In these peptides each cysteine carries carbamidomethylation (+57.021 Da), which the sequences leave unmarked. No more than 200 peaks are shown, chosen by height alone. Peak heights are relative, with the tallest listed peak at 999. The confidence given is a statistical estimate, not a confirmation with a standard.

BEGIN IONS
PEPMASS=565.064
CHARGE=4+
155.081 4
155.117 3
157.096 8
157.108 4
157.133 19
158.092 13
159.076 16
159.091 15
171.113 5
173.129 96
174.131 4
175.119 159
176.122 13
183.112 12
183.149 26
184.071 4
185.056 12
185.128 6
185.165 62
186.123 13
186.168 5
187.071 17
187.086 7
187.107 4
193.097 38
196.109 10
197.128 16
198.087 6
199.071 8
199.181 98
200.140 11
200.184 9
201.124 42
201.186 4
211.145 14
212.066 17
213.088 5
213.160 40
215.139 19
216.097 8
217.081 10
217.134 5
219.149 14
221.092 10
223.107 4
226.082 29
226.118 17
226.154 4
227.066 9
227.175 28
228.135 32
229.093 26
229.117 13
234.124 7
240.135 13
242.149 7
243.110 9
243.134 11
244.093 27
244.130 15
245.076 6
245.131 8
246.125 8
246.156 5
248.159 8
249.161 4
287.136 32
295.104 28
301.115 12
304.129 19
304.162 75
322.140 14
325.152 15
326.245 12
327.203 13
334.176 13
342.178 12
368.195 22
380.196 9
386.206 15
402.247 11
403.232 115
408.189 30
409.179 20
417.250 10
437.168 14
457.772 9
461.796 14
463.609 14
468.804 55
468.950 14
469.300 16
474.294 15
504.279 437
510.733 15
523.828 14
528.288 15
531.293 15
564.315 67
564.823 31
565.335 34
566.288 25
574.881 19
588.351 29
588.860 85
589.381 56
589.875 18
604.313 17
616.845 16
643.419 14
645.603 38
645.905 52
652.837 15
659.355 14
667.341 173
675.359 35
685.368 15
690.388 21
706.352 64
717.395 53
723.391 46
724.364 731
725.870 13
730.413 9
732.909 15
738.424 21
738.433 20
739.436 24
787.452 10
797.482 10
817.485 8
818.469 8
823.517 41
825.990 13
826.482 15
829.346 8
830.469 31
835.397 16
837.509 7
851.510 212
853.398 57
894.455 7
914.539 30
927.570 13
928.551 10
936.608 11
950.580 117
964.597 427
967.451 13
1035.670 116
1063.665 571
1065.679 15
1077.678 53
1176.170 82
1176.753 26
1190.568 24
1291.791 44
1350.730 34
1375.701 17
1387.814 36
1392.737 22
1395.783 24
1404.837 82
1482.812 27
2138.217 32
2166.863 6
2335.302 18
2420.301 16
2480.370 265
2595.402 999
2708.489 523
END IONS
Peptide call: DKQRPIILVLNNEGYTVER (firm)
Formula: C99H165N29O31 | Bonds covered: 15 of 18 | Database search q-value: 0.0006
Assignments:
724.36,y6
1063.67,b9
504.28,y4
964.60,b8
851.51,b7
667.34,y5
175.12,y1
1035.67,a9
403.23,y3
199.18,internal II-CO
173.13,internal TV-CO
1404.84,b12
304.16,y2
706.35,y6-H2O
185.17,internal LV-CO
645.91,b11++
201.12,internal TV
823.52,a7
213.16,internal LV
193.10,internal GY-CO
1387.81,b12-NH3
228.14,internal LN
287.14,y2-NH3
226.08,internal NE-H2O
227.18,internal II
244.09,internal NE
1176.75,b10
229.09,internal NN
183.15,internal PI-CO
738.42,b6
304.13,internal GYT-H2O
226.12,b2-H2O
187.07,internal EG
159.08,internal EG-CO
835.40,y7-H2O
386.21,y3-NH3
528.29,b4
244.13,b2
211.15,internal PI
468.95,b12+++
322.14,internal GYT
229.12,internal VE
334.18,y5++
158.09,y1-NH3
327.20,internal VLN
967.45,y8
176.12,y1 iso1
342.18,internal LNN
183.11,internal TV-H2O
301.12,internal NEG
326.25,internal ILV
200.14,internal LN-CO
221.09,internal GY
417.25,b7-H2O++
200.18,internal II-CO iso1
216.10,internal NE-CO
186.17,internal LV-CO iso1
157.11,y1-H2O
174.13,internal TV-CO iso1

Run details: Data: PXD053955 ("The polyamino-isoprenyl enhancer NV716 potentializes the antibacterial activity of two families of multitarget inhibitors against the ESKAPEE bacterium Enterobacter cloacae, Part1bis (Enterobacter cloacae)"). Taxonomy: Enterobacter cloacae. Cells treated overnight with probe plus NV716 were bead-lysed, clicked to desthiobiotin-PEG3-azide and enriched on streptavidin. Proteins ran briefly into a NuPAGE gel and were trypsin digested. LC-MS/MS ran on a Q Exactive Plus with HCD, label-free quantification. Experimental condition: strain: ATCC 23355; material: cell lysate; extract: streptavidin enrichment of click-labelled proteins. Digestion: trypsin. The data come from Q Exactive Plus. The software merged each recognised isotope cluster into one peak at charge 1.